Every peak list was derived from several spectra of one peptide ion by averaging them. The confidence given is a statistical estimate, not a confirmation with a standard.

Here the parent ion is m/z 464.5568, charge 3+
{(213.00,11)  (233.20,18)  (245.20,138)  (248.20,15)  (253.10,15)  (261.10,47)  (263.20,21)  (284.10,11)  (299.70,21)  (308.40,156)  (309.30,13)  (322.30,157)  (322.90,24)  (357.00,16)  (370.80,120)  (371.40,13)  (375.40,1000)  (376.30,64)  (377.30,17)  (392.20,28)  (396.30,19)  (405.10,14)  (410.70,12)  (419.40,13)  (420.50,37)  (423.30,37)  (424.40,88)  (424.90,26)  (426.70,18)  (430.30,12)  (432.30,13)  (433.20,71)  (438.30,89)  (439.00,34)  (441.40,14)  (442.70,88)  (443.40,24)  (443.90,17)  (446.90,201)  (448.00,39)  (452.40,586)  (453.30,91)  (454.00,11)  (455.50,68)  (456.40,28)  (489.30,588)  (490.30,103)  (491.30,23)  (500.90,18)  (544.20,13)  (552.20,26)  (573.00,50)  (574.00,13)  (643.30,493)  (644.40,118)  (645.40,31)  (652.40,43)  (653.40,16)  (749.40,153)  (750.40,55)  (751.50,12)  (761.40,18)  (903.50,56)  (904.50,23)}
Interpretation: SC[Carbamidomethyl]KPAVPYPC[Carbamidomethyl]GR
ID confidence: 0.99
From protein: Coagulation factor IX (F9, Q804X6); Location: 162-173; Protein's organism: Gallus gallus; Stretches of unproven order: S1-C2, K3-A5, C10-R12
Matched peaks:
{(213.00,11)[none]  (233.20,18)[none]  (245.20,138)[y4^2]  (248.20,15)[none]  (253.10,15)[none]  (261.10,47)[none]  (263.20,21)[none]  (284.10,11)[none]  (299.70,21)[none]  (308.40,156)[none]  (309.30,13)[none]  (322.30,157)[b6^2]  (322.90,24)[none]  (357.00,16)[none]  (370.80,120)[b7^2]  (371.40,13)[none]  (375.40,1000)[y6^2]  (376.30,64)[none]  (377.30,17)[none]  (392.20,28)[y3]  (396.30,19)[none]  (405.10,14)[none]  (410.70,12)[none]  (419.40,13)[none]  (420.50,37)[none]  (423.30,37)[none]  (424.40,88)[none]  (424.90,26)[y7^2]  (426.70,18)[none]  (430.30,12)[none]  (432.30,13)[none]  (433.20,71)[none]  (438.30,89)[none]  (439.00,34)[none]  (441.40,14)[none]  (442.70,88)[none]  (443.40,24)[b8-18^2]  (443.90,17)[none]  (446.90,201)[none]  (448.00,39)[none]  (452.40,586)[b8^2]  (453.30,91)[none]  (454.00,11)[none]  (455.50,68)[none]  (456.40,28)[none]  (489.30,588)[y4]  (490.30,103)[y4 13C]  (491.30,23)[none]  (500.90,18)[none]  (544.20,13)[none]  (552.20,26)[none]  (573.00,50)[y10^2]  (574.00,13)[none]  (643.30,493)[b6]  (644.40,118)[b6 13C]  (645.40,31)[none]  (652.40,43)[y5]  (653.40,16)[y5 13C]  (749.40,153)[y6]  (750.40,55)[y6 13C]  (751.50,12)[none]  (761.40,18)[none]  (903.50,56)[b8]  (904.50,23)[b8 13C]}

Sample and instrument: Species: Gallus gallus. These are CID spectra. Fragments were measured at unit resolution, so match them within 0.5 m/z.